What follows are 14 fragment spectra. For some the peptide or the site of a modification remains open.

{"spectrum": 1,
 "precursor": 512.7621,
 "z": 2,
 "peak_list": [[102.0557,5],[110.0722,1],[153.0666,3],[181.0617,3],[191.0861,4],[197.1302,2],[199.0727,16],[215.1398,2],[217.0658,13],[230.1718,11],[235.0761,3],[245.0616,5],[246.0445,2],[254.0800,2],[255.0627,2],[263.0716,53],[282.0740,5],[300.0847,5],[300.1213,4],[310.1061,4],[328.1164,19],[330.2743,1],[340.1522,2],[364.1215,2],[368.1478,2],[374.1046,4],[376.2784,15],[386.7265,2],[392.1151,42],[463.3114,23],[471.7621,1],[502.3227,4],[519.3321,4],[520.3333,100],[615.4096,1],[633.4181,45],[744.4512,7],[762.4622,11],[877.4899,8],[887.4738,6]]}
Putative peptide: M(ox)DELGSK(tmt)
How sure: 99%
Cleavages seen: 6 of 6
Protein: Claudin-11 (Cldn11, Q60771)
Order taken from the database: none
Assigned peaks: 376.2784 [y_1], 463.3114 [y_2], 520.3333 [y_3], 633.4181 [y_4], 762.4622 [y_5], 877.4899 [y_6], 263.0716 [b_2], 392.1151 [b_3], 502.3227 [y_3-H2O], 615.4096 [y_4-H2O], 744.4512 [y_5-H2O], 199.0727 [b_2-CH4SO], 245.0616 [b_2-H2O], 328.1164 [b_3-CH4SO], 374.1046 [b_3-H2O], 235.0761 [a_2], 364.1215 [a_3], 102.0557 [imm(E)], 230.1718 [tag ion]

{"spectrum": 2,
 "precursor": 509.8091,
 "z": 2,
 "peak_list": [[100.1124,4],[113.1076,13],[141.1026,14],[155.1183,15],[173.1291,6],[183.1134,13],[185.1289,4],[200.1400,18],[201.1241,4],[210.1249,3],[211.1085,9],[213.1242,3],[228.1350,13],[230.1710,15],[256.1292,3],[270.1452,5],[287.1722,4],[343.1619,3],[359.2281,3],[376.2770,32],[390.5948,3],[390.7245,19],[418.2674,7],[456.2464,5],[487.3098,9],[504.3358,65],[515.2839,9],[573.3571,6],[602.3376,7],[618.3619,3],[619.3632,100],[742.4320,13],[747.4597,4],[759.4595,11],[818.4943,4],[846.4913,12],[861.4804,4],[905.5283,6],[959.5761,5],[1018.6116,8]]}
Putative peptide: ISSNIQK(tmt)
How sure: 98%
Cleavages seen: 4 of 6
Order taken from the database: S3-I5
Assigned peaks: 376.2770 [y_1], 504.3358 [y_2], 818.4943 [y_5], 905.5283 [y_6], 201.1241 [b_2], 515.2839 [b_5], 487.3098 [y_2-NH3], 183.1134 [b_2-H2O], 270.1452 [b_3-H2O], 173.1291 [a_2], 1018.6116 [precursor], 230.1710 [tag ion]

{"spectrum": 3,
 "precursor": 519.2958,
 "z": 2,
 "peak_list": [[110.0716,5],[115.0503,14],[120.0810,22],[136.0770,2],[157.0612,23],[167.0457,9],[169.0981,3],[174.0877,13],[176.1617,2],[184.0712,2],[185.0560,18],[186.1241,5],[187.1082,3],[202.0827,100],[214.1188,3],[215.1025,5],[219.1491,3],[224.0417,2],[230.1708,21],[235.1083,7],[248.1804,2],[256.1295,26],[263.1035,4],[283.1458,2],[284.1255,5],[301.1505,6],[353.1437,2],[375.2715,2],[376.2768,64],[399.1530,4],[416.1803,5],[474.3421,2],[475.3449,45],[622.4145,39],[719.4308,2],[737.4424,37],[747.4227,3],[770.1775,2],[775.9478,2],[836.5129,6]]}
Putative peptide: SNVDFVK(tmt)
How sure: 99%
Cleavages seen: 5 of 6
Protein: Heat shock 70 kDa protein 12A (Hspa12a, Q8K0U4)
Order taken from the database: S1-N2
Assigned peaks: 376.2768 [y_1], 475.3449 [y_2], 622.4145 [y_3], 737.4424 [y_4], 836.5129 [y_5], 202.0827 [b_2], 301.1505 [b_3], 416.1803 [b_4], 719.4308 [y_4-H2O], 184.0712 [b_2-H2O], 185.0560 [b_2-NH3], 284.1255 [b_3-NH3], 399.1530 [b_4-NH3], 174.0877 [a_2], 186.1241 [int(NV-CO)], 187.1082 [int(VD-CO)], 214.1188 [int(NV)], 215.1025 [int(VD)], 235.1083 [int(DF-CO)], 263.1035 [int(DF)], 120.0810 [imm(F)], 230.1708 [tag ion]

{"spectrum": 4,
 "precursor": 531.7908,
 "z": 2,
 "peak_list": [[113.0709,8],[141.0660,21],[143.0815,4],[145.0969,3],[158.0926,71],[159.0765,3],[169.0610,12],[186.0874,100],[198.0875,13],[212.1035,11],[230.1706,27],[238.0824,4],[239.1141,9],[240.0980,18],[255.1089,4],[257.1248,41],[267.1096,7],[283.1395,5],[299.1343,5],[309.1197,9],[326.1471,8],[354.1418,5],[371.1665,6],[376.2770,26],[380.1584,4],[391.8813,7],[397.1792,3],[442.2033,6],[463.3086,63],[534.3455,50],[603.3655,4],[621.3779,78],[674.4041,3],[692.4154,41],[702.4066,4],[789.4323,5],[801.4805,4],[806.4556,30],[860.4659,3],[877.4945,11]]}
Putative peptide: NAANASASK(tmt)
How sure: 99%
Cleavages seen: 7 of 8
Protein: Microtubule-associated protein 1B (Map1b, P14873)
Order taken from the database: N1-A2
Assigned peaks: 376.2770 [y_1], 463.3086 [y_2], 534.3455 [y_3], 621.3779 [y_4], 692.4154 [y_5], 806.4556 [y_6], 877.4945 [y_7], 186.0874 [b_2], 257.1248 [b_3], 371.1665 [b_4], 442.2033 [b_5], 603.3655 [y_4-H2O], 674.4041 [y_5-H2O], 789.4323 [y_6-NH3], 860.4659 [y_7-NH3], 169.0610 [b_2-NH3], 239.1141 [b_3-H2O], 240.0980 [b_3-NH3], 354.1418 [b_4-NH3], 158.0926 [a_2], 141.0660 [int(AS-H2O)], 143.0815 [int(AA)], 159.0765 [int(AS)], 230.1706 [tag ion]

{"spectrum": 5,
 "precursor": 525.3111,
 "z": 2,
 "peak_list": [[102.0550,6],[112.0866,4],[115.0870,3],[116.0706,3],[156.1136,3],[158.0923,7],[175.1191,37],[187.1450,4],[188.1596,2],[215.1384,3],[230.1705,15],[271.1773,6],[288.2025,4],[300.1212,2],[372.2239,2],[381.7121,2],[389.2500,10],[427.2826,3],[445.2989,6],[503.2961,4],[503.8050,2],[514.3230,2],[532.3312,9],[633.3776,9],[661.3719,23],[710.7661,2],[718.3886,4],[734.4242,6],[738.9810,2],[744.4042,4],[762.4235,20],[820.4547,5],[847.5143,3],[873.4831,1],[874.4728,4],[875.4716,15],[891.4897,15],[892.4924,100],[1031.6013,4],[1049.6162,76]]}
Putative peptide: (tmt)-KSSETLR
How sure: 65%
Runners-up: K(tmt)SSETLR 5%
Assigned peaks (best match): 175.1191 [y_1], 288.2025 [y_2], 389.2500 [y_3], 445.2989 [b_2], 532.3312 [b_3], 661.3719 [b_4], 762.4235 [b_5], 381.7121 [b_5++], 158.0923 [y_1-NH3], 271.1773 [y_2-NH3], 372.2239 [y_3-NH3], 427.2826 [b_2-H2O], 514.3230 [b_3-H2O], 744.4042 [b_5-H2O], 633.3776 [a_4], 734.4242 [a_5], 1049.6162 [precursor], 102.0550 [imm(E)], 112.0866 [imm(R-NH3)], 230.1705 [tag ion]

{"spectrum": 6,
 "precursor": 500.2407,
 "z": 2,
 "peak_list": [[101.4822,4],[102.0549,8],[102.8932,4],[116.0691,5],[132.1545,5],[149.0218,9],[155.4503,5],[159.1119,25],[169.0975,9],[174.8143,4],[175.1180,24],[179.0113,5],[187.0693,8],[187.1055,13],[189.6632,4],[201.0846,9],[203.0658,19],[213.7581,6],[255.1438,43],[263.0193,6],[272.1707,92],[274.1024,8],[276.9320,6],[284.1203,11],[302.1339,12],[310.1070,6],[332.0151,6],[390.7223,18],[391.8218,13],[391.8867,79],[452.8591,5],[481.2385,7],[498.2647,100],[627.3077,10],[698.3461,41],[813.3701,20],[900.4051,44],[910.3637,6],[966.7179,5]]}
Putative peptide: unknown

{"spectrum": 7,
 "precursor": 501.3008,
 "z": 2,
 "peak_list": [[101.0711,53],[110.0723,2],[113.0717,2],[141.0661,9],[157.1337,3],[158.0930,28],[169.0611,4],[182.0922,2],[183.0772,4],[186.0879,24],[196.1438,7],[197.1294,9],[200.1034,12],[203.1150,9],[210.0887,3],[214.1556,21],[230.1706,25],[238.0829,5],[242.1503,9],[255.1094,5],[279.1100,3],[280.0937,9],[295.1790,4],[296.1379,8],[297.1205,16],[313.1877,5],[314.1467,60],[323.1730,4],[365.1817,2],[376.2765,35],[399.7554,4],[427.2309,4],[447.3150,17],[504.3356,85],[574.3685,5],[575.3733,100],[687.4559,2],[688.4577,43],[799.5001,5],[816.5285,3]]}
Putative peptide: NAQLAGAK(tmt)
How sure: 99%
Cleavages seen: 6 of 7
Protein: Glutamate carboxypeptidase 2 (Folh1, O35409)
Order taken from the database: N1-A2
Assigned peaks: 376.2765 [y_1], 447.3150 [y_2], 504.3356 [y_3], 575.3733 [y_4], 688.4577 [y_5], 186.0879 [b_2], 314.1467 [b_3], 427.2309 [b_4], 169.0611 [b_2-NH3], 296.1379 [b_3-H2O], 297.1205 [b_3-NH3], 158.0930 [a_2], 200.1034 [int(AQ)], 214.1556 [int(QL-CO)], 242.1503 [int(QL)], 313.1877 [int(AQL)], 101.0711 [imm(Q)], 230.1706 [tag ion]

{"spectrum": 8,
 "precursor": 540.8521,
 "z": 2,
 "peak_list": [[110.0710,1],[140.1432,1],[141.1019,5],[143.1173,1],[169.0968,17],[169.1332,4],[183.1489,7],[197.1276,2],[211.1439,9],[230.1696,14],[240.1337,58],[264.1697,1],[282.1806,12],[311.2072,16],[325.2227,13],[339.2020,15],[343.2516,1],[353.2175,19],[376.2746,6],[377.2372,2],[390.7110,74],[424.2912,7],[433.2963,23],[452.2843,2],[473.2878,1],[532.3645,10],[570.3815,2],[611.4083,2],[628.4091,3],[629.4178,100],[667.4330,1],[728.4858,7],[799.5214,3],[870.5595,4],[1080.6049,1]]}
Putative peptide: IPAAVPVGK(tmt)
How sure: 99%
Cleavages seen: 7 of 8
Protein: Junctional adhesion molecule C (Jam3, Q9D8B7)
Order taken from the database: I1-P2
Assigned peaks: 376.2746 [y_1], 433.2963 [y_2], 532.3645 [y_3], 629.4178 [y_4], 728.4858 [y_5], 799.5214 [y_6], 870.5595 [y_7], 211.1439 [b_2], 282.1806 [b_3], 353.2175 [b_4], 452.2843 [b_5], 611.4083 [y_4-H2O], 264.1697 [b_3-H2O], 183.1489 [a_2], 325.2227 [a_4], 424.2912 [a_5], 141.1019 [int(PA-CO)], 169.0968 [int(PA)], 169.1332 [int(VP-CO)], 197.1276 [int(VP)], 240.1337 [int(PAA)], 339.2020 [int(PAAV)], 230.1696 [tag ion]

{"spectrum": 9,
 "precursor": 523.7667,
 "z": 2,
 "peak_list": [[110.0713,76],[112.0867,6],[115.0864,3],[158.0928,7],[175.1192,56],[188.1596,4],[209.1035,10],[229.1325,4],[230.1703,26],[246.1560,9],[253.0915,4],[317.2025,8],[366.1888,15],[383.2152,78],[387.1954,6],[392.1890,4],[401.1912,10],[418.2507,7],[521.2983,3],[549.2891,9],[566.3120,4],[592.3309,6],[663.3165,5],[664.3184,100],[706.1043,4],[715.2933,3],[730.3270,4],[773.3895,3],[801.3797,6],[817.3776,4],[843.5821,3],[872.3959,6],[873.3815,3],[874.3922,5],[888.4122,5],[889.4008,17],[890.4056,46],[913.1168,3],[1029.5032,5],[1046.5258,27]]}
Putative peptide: (tmt)-STMDHAR
How sure: 99%
Cleavages seen: 6 of 6
Protein: Myelin basic protein (Mbp, P04370)
Order taken from the database: none
Assigned peaks: 175.1192 [y_1], 246.1560 [y_2], 383.2152 [y_3], 730.3270 [y_6], 317.2025 [b_1], 418.2507 [b_2], 549.2891 [b_3], 664.3184 [b_4], 801.3797 [b_5], 401.1912 [b_5++], 158.0928 [y_1-NH3], 229.1325 [y_2-NH3], 366.1888 [y_3-NH3], 392.1890 [b_5-H2O++], 521.2983 [a_3], 1046.5258 [precursor], 209.1035 [int(HA)], 253.0915 [int(DH)], 110.0713 [imm(H)], 112.0867 [imm(R-NH3)], 230.1703 [tag ion]

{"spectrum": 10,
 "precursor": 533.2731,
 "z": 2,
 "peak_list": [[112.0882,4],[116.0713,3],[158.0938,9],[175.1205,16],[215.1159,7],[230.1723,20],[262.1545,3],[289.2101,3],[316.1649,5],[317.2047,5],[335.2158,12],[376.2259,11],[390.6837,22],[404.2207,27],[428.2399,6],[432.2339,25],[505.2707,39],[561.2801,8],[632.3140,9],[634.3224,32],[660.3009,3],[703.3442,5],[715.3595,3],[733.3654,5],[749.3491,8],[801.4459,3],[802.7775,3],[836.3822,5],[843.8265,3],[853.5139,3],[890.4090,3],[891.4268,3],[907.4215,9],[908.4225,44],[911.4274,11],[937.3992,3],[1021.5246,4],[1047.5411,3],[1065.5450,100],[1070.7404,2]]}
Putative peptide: (tmt)-SN(deam)EATTGR
How sure: 99%
Cleavages seen: 6 of 7
Protein: Limbic system-associated membrane protein (Lsamp, Q8BLK3)
Order taken from the database: T6-G7
Assigned peaks: 175.1205 [y_1], 505.2707 [y_5], 634.3224 [y_6], 749.3491 [y_7], 317.2047 [b_1], 432.2339 [b_2], 561.2801 [b_3], 632.3140 [b_4], 733.3654 [b_5], 891.4268 [b_7], 158.0938 [y_1-NH3], 215.1159 [y_2-NH3], 316.1649 [y_3-NH3], 715.3595 [b_5-H2O], 289.2101 [a_1], 1065.5450 [precursor], 112.0882 [imm(R-NH3)], 230.1723 [tag ion]

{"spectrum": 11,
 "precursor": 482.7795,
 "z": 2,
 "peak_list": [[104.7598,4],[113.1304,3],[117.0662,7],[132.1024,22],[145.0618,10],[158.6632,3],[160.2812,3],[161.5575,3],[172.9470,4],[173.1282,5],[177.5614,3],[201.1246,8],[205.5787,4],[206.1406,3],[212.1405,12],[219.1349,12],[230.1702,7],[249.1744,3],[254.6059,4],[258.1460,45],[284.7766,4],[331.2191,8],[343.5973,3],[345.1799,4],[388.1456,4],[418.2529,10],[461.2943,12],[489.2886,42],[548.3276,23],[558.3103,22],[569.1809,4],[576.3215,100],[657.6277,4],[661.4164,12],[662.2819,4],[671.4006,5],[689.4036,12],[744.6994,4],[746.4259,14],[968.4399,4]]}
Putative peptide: (tmt)-TSASIGSL
How sure: 99%
Cleavages seen: 7 of 7
Protein: Myelin proteolipid protein (Plp1, P60202)
Order taken from the database: none
Assigned peaks: 132.1024 [y_1], 219.1349 [y_2], 331.2191 [b_1], 418.2529 [b_2], 489.2886 [b_3], 576.3215 [b_4], 689.4036 [b_5], 746.4259 [b_6], 201.1246 [y_2-H2O], 258.1460 [y_3-H2O], 558.3103 [b_4-H2O], 671.4006 [b_5-H2O], 461.2943 [a_3], 548.3276 [a_4], 117.0662 [int(GS-CO)], 145.0618 [int(GS)], 345.1799 [int(SIGS)], 230.1702 [tag ion]

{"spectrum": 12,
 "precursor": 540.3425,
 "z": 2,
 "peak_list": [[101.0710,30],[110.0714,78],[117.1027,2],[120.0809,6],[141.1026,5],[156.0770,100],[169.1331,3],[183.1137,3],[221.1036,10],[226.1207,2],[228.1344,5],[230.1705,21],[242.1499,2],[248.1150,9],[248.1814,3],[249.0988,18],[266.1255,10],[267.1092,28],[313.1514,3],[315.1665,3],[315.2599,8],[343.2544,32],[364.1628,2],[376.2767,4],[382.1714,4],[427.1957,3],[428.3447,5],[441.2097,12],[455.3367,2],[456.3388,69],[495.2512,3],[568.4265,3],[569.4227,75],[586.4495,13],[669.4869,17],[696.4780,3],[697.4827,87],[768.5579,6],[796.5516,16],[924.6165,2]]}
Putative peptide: (tmt)-LLLQVQH
How sure: 98%
Cleavages seen: 6 of 6
Order taken from the database: none
Assigned peaks: 156.0770 [y_1], 343.2544 [b_1], 456.3388 [b_2], 569.4227 [b_3], 697.4827 [b_4], 796.5516 [b_5], 924.6165 [b_6], 266.1255 [y_2-H2O], 267.1092 [y_2-NH3], 315.2599 [a_1], 428.3447 [a_2], 669.4869 [a_4], 768.5579 [a_5], 228.1344 [int(QV)], 242.1499 [int(LQ)], 101.0710 [imm(Q)], 110.0714 [imm(H)], 230.1705 [tag ion]

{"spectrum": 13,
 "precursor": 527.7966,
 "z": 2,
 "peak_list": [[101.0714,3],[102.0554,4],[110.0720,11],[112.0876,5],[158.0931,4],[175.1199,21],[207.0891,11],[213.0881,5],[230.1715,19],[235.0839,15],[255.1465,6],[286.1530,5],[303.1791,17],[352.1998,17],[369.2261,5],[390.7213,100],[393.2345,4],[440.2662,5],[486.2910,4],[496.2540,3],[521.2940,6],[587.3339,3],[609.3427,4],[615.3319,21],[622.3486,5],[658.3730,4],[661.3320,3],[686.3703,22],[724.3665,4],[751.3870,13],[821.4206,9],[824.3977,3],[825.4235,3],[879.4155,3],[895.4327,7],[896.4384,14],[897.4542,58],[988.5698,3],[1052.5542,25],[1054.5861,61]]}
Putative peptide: (tmt)-GQAQ(deam)APPR
How sure: 50%
Assigned peaks: 175.1199 [y_1], 369.2261 [y_3], 440.2662 [y_4], 486.2910 [b_3], 615.3319 [b_4], 686.3703 [b_5], 158.0931 [y_1-NH3], 255.1465 [y_2-NH3], 352.1998 [y_3-NH3], 587.3339 [a_4], 658.3730 [a_5], 1054.5861 [precursor], 101.0714 [imm(Q)], 112.0876 [imm(R-NH3)], 230.1715 [tag ion]

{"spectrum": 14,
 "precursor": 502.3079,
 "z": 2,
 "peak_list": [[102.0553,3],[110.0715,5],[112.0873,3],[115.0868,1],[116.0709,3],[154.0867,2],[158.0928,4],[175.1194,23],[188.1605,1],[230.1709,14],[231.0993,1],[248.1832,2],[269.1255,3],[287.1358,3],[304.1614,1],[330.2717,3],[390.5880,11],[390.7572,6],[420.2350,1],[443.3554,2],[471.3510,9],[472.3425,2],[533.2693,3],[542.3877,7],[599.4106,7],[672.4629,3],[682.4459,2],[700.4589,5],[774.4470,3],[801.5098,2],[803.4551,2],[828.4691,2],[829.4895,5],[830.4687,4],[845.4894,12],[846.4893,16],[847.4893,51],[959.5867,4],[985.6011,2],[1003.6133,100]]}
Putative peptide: K(tmt)LAGTER
How sure: 55%
Runners-up: (tmt)-KLAGTER 20%
Assigned peaks (best match): 175.1194 [y_1], 304.1614 [y_2], 533.2693 [y_5], 471.3510 [b_2], 542.3877 [b_3], 599.4106 [b_4], 700.4589 [b_5], 158.0928 [y_1-NH3], 287.1358 [y_2-NH3], 682.4459 [b_5-H2O], 330.2717 [a_1], 443.3554 [a_2], 672.4629 [a_5], 1003.6133 [precursor], 102.0553 [imm(E)], 112.0873 [imm(R-NH3)], 230.1709 [tag ion]

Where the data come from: The sample derives from Mus musculus. The sample: material: brain myelin; mixed conditions: wild type and FA2H knockout at 6, 13 and 17 months. Proteins were digested with trypsin. The instrument in this experiment was LTQ Orbitrap Velos. Processing: isotope clusters collapsed and converted to charge 1; other peaks left as measured.